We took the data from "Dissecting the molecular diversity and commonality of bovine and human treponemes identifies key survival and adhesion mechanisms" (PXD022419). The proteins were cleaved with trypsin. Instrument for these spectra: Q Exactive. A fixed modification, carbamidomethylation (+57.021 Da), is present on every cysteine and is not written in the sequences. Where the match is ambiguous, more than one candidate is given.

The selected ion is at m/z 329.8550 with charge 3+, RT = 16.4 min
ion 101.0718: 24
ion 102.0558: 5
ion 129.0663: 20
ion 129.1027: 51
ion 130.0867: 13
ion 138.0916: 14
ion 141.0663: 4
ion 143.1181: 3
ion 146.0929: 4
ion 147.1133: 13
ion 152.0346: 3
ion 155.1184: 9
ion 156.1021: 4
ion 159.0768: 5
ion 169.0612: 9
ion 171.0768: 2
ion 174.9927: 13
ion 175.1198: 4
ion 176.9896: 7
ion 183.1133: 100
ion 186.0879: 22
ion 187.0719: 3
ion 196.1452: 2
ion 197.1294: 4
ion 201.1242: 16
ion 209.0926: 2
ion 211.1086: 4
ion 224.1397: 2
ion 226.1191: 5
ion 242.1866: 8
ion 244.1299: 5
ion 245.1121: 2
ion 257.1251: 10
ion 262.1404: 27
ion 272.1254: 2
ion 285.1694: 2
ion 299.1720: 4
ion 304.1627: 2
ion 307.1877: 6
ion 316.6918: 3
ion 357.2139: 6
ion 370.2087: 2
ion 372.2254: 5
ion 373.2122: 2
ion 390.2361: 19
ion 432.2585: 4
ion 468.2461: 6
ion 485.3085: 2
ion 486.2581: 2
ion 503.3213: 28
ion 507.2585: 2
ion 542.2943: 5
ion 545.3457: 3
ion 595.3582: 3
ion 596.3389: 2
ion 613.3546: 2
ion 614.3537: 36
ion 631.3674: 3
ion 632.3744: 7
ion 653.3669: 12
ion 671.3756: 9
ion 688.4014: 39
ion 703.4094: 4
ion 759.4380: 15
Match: EVAGQLKDK (0.99)
Chemical formula: C42H74N12O15 | Monoisotopic mass: 986.5397 Da | Share of listed intensity explained: 52% | Backbone bonds with an ion: 6 of 8
Peak identities: 101.0718 is Imm-Q; 102.0558 is a1+; 129.1027 is y1-H2O+; 130.0867 is y1-NH3+; 147.1133 is y1+; 201.1242 is a2+; 211.1086 is b2-H2O+; 244.1299 is y2-H2O+; 245.1121 is y2-NH3+; 257.1251 is internal-AGQ; 262.1404 is y2+; 299.1720 is internal-GQL; 307.1877 is y5-H2O++; 357.2139 is internal-LKD; 370.2087 is internal-AGQL; 372.2254 is y3-H2O+; 373.2122 is y3-NH3+; 390.2361 is y3+; 485.3085 is y4-H2O+; 503.3213 is y4+; 614.3537 is y5-NH3+; 671.3756 is y6-NH3+; 688.4014 is y6+; 759.4380 is y7+
Likely co-fragmented peptide: TDAASLKER, 3+, precursor 330.85. Ions: 175.1198 is y1+; 304.1627 is y2+; 432.2585 is y3+; 545.3457 is y4+; 632.3744 is y5+; 703.4094 is y6+